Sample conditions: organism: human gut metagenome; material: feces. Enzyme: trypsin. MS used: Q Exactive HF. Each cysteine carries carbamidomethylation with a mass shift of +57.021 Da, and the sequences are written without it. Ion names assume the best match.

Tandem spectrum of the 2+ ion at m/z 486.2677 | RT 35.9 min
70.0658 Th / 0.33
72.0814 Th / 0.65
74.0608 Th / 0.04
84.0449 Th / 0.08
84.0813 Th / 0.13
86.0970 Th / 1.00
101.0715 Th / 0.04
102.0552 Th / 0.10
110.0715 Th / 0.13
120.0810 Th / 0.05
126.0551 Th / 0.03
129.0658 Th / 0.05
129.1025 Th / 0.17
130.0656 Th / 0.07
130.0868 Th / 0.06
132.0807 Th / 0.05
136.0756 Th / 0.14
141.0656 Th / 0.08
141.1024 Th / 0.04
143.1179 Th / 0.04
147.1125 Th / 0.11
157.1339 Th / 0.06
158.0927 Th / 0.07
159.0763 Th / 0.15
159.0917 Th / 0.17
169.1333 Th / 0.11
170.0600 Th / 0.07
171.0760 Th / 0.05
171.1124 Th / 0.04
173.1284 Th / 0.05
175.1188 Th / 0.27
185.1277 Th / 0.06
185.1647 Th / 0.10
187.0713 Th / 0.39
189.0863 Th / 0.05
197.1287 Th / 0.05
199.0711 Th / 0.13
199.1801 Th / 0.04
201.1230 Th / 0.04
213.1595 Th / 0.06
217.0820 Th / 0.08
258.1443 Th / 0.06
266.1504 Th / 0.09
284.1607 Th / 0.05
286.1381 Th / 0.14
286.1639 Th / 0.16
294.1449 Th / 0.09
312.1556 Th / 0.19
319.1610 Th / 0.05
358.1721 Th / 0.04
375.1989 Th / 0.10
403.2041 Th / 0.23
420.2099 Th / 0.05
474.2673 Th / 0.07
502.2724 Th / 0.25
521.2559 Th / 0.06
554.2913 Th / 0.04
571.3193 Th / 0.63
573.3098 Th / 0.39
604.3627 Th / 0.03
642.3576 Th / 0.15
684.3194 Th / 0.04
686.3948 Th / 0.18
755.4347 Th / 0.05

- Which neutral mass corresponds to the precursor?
  The calculation (m/z − 1.00728) × 2 returns 970.521 Da.

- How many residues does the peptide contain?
  Its length is 10 residues.

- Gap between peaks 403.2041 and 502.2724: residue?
  A difference of 99.0683 is observed; it matches valine (V), residue mass 99.0684.

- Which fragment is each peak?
  y1: 175.1188
y4: 403.2041
y5: 502.2724
y6: 573.3098
y7: 686.3948
b2: 187.0713
b3: 286.1381
y1-17: 158.0927
a2: 159.0763
a3: 258.1443
AV-28 internal: 143.1179
LA-28 internal: 157.1339
AV internal: 171.1124
LA internal: 185.1277
VL-28 internal: 185.1647
VL internal: 213.1595
imm V: 72.0814
imm E-18: 84.0449
imm L/I: 86.0970
imm E: 102.0552

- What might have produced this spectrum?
  GEVLAVGNGR [confident]

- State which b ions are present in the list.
  b2 and b3.

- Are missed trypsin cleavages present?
  Zero.